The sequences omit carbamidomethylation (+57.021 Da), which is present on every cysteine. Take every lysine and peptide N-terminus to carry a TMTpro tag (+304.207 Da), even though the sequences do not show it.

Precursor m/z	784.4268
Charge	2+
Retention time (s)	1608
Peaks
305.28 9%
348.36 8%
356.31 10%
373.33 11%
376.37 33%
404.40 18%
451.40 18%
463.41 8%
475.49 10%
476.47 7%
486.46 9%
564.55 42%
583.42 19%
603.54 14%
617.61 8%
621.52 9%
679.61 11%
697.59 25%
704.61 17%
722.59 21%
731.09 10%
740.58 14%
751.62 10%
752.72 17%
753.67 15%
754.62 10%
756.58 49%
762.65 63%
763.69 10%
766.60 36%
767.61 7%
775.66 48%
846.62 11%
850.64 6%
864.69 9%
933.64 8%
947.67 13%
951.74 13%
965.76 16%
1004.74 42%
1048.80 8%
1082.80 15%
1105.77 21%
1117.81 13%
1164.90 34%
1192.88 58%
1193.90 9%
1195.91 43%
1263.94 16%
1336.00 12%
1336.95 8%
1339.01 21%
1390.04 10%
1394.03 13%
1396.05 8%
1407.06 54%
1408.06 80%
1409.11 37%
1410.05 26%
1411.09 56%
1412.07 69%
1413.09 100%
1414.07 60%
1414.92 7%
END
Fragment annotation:
| m/z | ion |
|---|---|
| 373.33 | y3 +PTR |
| 486.46 | y4 +L |
| 617.61 | y5 +M |
| 846.62 | y8 +AGT |
| 947.67 | y9 +T |
| 1048.80 | y10 +T |
| 1105.77 | y11 +G |
| 1192.88 | y12 +S |
| 376.37 | b1 +A |
| 463.41 | b2 +S |
| 621.52 | b4 +GT |
| 722.59 | b5 +T |
| 850.64 | b7 +AG |
| 951.74 | b8 +T |
| 1082.80 | b9 +M |
| 1195.91 | b10 +L |
| 1394.03 | b12 +PT |
| 356.31 | y3-17 |
| 603.54 | b4-18 |
| 704.61 | b5-18 |
| 933.64 | b8-18 |
| 348.36 | a1 |
| 1193.90 | y12 M+1 |
Possible sequences: {"ASGTTAGTMLPTR": "high"}
Formula: C59[13C]7H115N17[15N]2O22S | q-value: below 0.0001 | Protein: Isoform 2 of Diacylglycerol kinase zeta (DGKZ, Q13574-1) | Location: 204-216 | Taxon: Homo sapiens | Precursor neutral mass: 1566.839 Da | Residues the ladder does not order: A6-G7, P11-T12

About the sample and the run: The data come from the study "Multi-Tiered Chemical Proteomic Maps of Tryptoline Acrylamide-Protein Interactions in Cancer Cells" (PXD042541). Species of origin: Homo sapiens. Sample conditions: strain: Ramos; material: cells. The peptides result from digestion with trypsin. Tandem mass spectra were obtained by CID. Fragment masses are of low resolution, good to about 0.5 m/z.